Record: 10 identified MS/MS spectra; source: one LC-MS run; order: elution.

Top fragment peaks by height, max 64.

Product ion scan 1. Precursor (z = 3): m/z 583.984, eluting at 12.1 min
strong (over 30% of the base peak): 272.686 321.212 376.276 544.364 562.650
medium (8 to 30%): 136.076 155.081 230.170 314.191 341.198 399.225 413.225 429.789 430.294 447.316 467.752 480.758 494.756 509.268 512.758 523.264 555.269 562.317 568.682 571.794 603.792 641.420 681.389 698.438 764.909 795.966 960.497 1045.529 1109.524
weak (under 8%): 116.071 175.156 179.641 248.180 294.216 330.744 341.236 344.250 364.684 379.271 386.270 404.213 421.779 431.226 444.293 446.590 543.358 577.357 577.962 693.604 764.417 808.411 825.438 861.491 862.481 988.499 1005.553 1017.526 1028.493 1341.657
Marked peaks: y1 +K[TMT6plex] = 376.276 | y2 +A = 447.316 | y3 +P = 544.364 | y3²⁺ = 272.686 | y4 +P = 641.420 | y4²⁺ = 321.212 | y5 +G = 698.438 | y8 +GSY = 1005.553 | b1 +[TMT6plex]-R = 386.270 | b8 = 1109.524 | b8²⁺ = 555.269 | b9²⁺ +P = 603.792 | b4-CH4SO = 681.389 | b4-NH3²⁺ = 364.684 | b6-CH4SO = 825.438 | b7-CH4SO = 988.499 | b8-CH4SO = 1045.529 | precursor-CH4SO³⁺ = 562.650 | imm Y = 136.076 | whole tag = 230.170
Putative peptide: [TMT6plex]-RPM[Oxidation]DGSYGPPAK[TMT6plex] [firm, 99%]

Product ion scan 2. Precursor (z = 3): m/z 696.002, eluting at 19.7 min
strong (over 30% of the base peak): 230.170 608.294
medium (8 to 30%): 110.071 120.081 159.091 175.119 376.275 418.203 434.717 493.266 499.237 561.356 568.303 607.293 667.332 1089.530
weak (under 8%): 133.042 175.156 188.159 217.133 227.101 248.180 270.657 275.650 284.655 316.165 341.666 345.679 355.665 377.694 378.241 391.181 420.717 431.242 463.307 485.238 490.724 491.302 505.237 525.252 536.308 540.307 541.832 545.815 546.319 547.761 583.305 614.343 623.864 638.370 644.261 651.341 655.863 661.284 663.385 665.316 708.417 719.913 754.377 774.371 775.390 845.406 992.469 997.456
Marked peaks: y1 +R = 175.119 | y4 +GGE = 418.203 | y6 +QD = 661.284 | y7 +L = 774.371 | y8 +A = 845.406 | y9 +F = 992.469 | y10 +P = 1089.530 | b3 +[TMT6plex]-SGG = 431.242 | b4 +H = 568.303 | b4²⁺ = 284.655 | b5 +W = 754.377 | b5²⁺ = 377.694 | b6²⁺ +N = 434.717 | b7 +E = 997.456 | b7²⁺ = 499.237 | b8²⁺ +P = 547.761 | y6-NH3 = 644.261 | b4-H2O²⁺ = 275.650 | b7-NH3²⁺ = 490.724 | a4 = 540.307 | int PFA = 316.165 | imm H = 110.071 | imm F = 120.081 | imm W = 159.091 | whole tag = 230.170
Putative peptide: [TMT6plex]-SGGHWNEPFALQDGGER [firm, 99%]

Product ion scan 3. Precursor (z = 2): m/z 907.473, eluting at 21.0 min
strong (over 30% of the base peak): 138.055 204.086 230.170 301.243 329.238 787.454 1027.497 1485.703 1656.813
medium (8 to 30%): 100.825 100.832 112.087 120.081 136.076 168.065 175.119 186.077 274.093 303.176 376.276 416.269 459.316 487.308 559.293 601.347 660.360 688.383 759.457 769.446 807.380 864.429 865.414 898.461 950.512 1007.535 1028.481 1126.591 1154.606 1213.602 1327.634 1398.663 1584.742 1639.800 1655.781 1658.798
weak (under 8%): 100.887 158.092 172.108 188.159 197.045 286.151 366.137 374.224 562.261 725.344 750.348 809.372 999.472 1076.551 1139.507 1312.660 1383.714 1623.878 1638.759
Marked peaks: y1 +R = 175.119 | y3 +AG = 303.176 | y6 +GAQ = 559.293 | y9 +GFT = 864.429 | y10 +Y = 1027.497 | y12 +SV = 1213.602 | y13 +N = 1327.634 | y14 +A = 1398.663 | y15 +S = 1485.703 | b1 +[TMT6plex]-V = 329.238 | b2 +S = 416.269 | b3 +A = 487.308 | b4 +N = 601.347 | b5 +S = 688.383 | b6 +V = 787.454 | b7 +Y = 950.512 | b8 +G = 1007.535 | b9 +F = 1154.606 | b11 +TG = 1312.660 | b12 +A = 1383.714 | b15 +QAG = 1639.800 | y1-NH3 = 158.092 | y3-NH3 = 286.151 | b6-H2O = 769.446 | a1 = 301.243 | a3 = 459.316 | a6 = 759.457 | precursor-H2O²⁺ = 898.461 | imm R-NH3 = 112.087 | imm F = 120.081 | imm Y = 136.076 | whole tag = 230.170
Putative peptide: [TMT6plex]-VSANSVYGFTGAQAGR [firm, 99%]

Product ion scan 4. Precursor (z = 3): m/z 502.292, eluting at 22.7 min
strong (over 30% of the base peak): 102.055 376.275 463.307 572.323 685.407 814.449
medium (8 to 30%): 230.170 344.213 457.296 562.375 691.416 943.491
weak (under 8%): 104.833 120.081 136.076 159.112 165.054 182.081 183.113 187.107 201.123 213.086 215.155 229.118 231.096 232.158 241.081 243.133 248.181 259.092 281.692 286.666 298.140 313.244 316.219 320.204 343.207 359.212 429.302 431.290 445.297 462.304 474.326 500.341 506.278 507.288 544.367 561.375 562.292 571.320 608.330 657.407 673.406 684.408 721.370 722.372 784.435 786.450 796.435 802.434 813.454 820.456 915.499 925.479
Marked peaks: y1 +K[TMT6plex] = 376.275 | y2 +S = 463.307 | y2²⁺ = 232.158 | y3 +V = 562.375 | y3²⁺ = 281.692 | y4 +E = 691.416 | y5 +E = 820.456 | b1 +[TMT6plex]-N = 344.213 | b2 +I = 457.296 | b3 +D = 572.323 | b4 +L = 685.407 | b5 +E = 814.449 | b6 +E = 943.491 | y2-H2O = 445.297 | y3-H2O = 544.367 | y4-H2O = 673.406 | b5-H2O = 796.435 | b6-H2O = 925.479 | a1 = 316.219 | a2 = 429.302 | a4 = 657.407 | a5 = 786.450 | a6 = 915.499 | int VS-CO = 159.112 | int VS = 187.107 | int ID-CO = 201.123 | int ID = 229.118 | int EE-CO = 231.096 | int EE-H2O = 241.081 | int LE = 243.133 | int EE = 259.092 | imm E = 102.055 | whole tag = 230.170
Putative peptide: [TMT6plex]-NIDLEEVSK[TMT6plex] [firm, 99%]

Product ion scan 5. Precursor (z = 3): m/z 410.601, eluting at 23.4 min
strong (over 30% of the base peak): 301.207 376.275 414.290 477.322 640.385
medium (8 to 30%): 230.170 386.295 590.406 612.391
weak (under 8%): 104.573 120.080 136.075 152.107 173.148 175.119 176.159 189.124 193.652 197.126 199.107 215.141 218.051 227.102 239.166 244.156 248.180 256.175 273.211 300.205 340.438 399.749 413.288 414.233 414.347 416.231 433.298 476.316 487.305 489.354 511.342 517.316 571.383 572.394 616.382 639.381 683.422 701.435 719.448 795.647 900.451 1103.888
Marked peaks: y1 +K[TMT6plex] = 376.275 | y2 +T = 477.322 | y2²⁺ = 239.166 | y3 +L = 590.406 | y4 +E = 719.448 | b1 +[TMT6plex]-A = 301.207 | b2 +I = 414.290 | b3 +P = 511.342 | b4 +E = 640.385 | y3-H2O = 572.394 | y4-H2O = 701.435 | y5-H2O²⁺ = 399.749 | a1 = 273.211 | a2 = 386.295 | a4 = 612.391 | int PE-CO = 199.107 | int PE = 227.102 | whole tag = 230.170
Putative peptide: [TMT6plex]-AIPELTK[TMT6plex] [firm, 99%]

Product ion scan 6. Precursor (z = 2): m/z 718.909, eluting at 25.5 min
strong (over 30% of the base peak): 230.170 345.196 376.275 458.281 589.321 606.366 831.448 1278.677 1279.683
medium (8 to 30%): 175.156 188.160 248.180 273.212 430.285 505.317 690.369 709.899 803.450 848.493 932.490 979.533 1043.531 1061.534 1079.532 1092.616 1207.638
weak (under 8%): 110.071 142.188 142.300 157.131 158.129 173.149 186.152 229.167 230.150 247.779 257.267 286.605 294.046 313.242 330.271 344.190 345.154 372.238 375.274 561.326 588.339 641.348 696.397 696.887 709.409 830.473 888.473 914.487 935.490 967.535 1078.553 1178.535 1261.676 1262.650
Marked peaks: y1 +K[TMT6plex] = 376.275 | y2 +E = 505.317 | y3 +T = 606.366 | y5 +EI = 848.493 | y6 +M = 979.533 | y7 +L = 1092.616 | b1 +[TMT6plex]-D = 345.196 | b2 +L = 458.281 | b3 +M = 589.321 | b5 +EI = 831.448 | b6 +T = 932.490 | b7 +E = 1061.534 | b6-H2O = 914.487 | b7-H2O = 1043.531 | a2 = 430.285 | a3 = 561.326 | a5 = 803.450 | precursor-H2O²⁺ = 709.899 | whole tag = 230.170
Putative peptide: [TMT6plex]-DLMEITEK[TMT6plex] [firm, 99%]

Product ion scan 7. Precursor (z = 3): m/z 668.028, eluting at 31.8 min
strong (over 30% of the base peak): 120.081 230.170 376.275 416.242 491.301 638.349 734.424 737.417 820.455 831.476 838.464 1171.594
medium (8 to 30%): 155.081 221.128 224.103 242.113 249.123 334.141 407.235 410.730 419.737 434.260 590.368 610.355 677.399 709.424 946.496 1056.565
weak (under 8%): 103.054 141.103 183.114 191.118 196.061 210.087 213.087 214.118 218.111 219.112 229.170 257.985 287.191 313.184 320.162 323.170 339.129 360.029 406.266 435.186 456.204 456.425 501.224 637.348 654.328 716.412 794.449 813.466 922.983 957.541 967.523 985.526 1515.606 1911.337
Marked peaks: y1 +K[TMT6plex] = 376.275 | y2 +D = 491.301 | y3 +V = 590.368 | y4 +S = 677.399 | y5 +G = 734.424 | y6 +P = 831.476 | y6²⁺ = 416.242 | y7 +D = 946.496 | b1 +[TMT6plex]-G = 287.191 | b2 +F = 434.260 | b4 +GF = 638.349 | b5 +V = 737.417 | b6 +T = 838.464 | b7 +F = 985.526 | b8 +A = 1056.565 | b9 +D = 1171.594 | y5-H2O = 716.412 | y6-H2O = 813.466 | y6-H2O²⁺ = 407.235 | b6-H2O = 820.455 | b7-H2O = 967.523 | a2 = 406.266 | a4 = 610.355 | a5 = 709.424 | a7 = 957.541 | int PG = 155.081 | int FA-CO = 191.118 | int DP = 213.087 | int FA = 219.112 | int TF-CO = 221.128 | int PGS-H2O = 224.103 | int PGS = 242.113 | int TF = 249.123 | int TFA = 320.162 | int FAD = 334.141 | int TFAD = 435.186 | int PGSVD = 456.204 | imm F = 120.081 | whole tag = 230.170
Putative peptide: [TMT6plex]-GFGFVTFADPGSVDK[TMT6plex] [firm, 99%]

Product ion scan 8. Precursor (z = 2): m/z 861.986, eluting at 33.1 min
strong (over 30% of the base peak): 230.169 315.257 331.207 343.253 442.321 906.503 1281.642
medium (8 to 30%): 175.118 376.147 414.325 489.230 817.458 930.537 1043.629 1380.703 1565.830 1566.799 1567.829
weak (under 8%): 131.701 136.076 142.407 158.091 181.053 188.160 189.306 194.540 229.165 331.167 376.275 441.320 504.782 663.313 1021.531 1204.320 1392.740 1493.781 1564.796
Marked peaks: y1 +R = 175.118 | y3 +GV = 331.207 | y8 = 906.503 | y9 +D = 1021.531 | y11 +PY = 1281.642 | y12 +V = 1380.703 | b1 +[TMT6plex]-L = 343.253 | b2 +V = 442.321 | b5 +PYD = 817.458 | b6 +L = 930.537 | b7 +L = 1043.629 | b10 +YAD = 1392.740 | y1-NH3 = 158.091 | y6-NH3 = 663.313 | a1 = 315.257 | a2 = 414.325 | int PYD = 376.147 | int PYDL = 489.230 | imm Y = 136.076 | whole tag = 230.169
Putative peptide: [TMT6plex]-LVPYDLLYADGVR [firm, 99%]

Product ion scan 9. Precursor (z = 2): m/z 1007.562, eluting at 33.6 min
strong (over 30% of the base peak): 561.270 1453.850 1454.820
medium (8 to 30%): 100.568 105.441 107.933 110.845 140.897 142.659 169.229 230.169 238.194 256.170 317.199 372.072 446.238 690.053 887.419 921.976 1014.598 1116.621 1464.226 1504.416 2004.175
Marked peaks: y9 = 1014.598 | y14 = 1453.850 | b1 +[TMT6plex]-S = 317.199 | b2 +E = 446.238 | b3 +D = 561.270 | b7 = 887.419 | whole tag = 230.169
Putative peptide: [TMT6plex]-SEDPSAALPVFQAALLR [good, 90%]

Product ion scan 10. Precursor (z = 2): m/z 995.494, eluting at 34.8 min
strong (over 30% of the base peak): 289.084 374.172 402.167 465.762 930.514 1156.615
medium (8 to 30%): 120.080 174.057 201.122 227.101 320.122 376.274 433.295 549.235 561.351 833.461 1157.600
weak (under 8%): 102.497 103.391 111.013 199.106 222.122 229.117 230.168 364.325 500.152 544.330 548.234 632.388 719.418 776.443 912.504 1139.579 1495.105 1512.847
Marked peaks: y1 +K[TMT6plex] = 376.274 | y2 +G = 433.295 | y3 +Q = 561.351 | y4 +A = 632.388 | y5 +S = 719.418 | y6 +G = 776.443 | y7 +G = 833.461 | y8 +P = 930.514 | y8²⁺ = 465.762 | y10 +PE = 1156.615 | b1 +[Acetyl]-M = 174.057 | b2 +D = 289.084 | b3 +L = 402.167 | b4 +F = 549.235 | y3-NH3 = 544.330 | y8-H2O = 912.504 | y10-NH3 = 1139.579 | a3 = 374.172 | int PE-CO = 199.106 | int DL-CO = 201.122 | int PE = 227.101 | int DL = 229.117 | int FGD = 320.122 | imm F = 120.080 | whole tag = 230.168
Putative peptide: [Acetyl]-MDLFGDLPEPGGSAQGK[TMT6plex] [firm, 99%]

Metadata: Sample from Gallus gallus. Conditions of this sample: strain: specific-pathogen-free chicken; material: bursa of Fabricius; fraction: 5. The digesting enzyme was trypsin. Measured on Q Exactive Plus (HCD).